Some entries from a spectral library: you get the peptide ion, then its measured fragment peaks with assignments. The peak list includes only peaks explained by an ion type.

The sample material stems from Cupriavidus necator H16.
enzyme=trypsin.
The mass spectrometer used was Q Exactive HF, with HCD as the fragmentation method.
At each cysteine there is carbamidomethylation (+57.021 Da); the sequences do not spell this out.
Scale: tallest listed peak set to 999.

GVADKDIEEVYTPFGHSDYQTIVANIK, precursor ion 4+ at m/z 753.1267
1. 228.135 / 63 [b3]
2. 237.124 / 90 [internal YT-CO]
3. 260.197 / 73 [y2]
4. 265.118 / 102 [internal YT]
5. 285.156 / 72 [internal VAN]
6. 357.213 / 65 [y3-NH3]
7. 374.240 / 122 [y3]
8. 439.209 / 62 [internal PFGH]
9. 445.277 / 267 [y4]
10. 479.230 / 121 [b9^2+]
11. 528.763 / 68 [b10^2+]
12. 544.345 / 495 [y5]
13. 586.282 / 81 [b6]
14. 641.267 / 61 [internal PFGHSD]
15. 657.429 / 213 [y6]
16. 660.819 / 74 [b12^2+]
17. 694.861 / 123 [y12^2+]
18. 699.366 / 114 [b7]
19. 723.373 / 97 [y13^2+]
20. 758.477 / 340 [y7]
21. 796.909 / 78 [y14^2+]
22. 828.411 / 219 [b8]
23. 836.429 / 207 [y15-H2O^2+]
24. 836.928 / 234 [y15-H2O^2+ isotope]
25. 845.433 / 999 [y15^2+]
26. 886.951 / 66 [y16-H2O^2+]
27. 895.956 / 345 [y16^2+]
28. 939.441 / 63 [b9-H2O]
29. 957.452 / 756 [b9]
30. 968.483 / 139 [y17-H2O^2+]
31. 977.488 / 183 [y17^2+]
32. 1038.513 / 60 [b10-H2O]
33. 1049.601 / 62 [y9]
34. 1056.519 / 549 [b10]
35. 1164.633 / 63 [y10]
36. 1219.583 / 90 [b11]
37. 1251.657 / 151 [y11]
38. 1388.715 / 79 [y12]
39. 1445.741 / 59 [y13]
Probability correct: 99%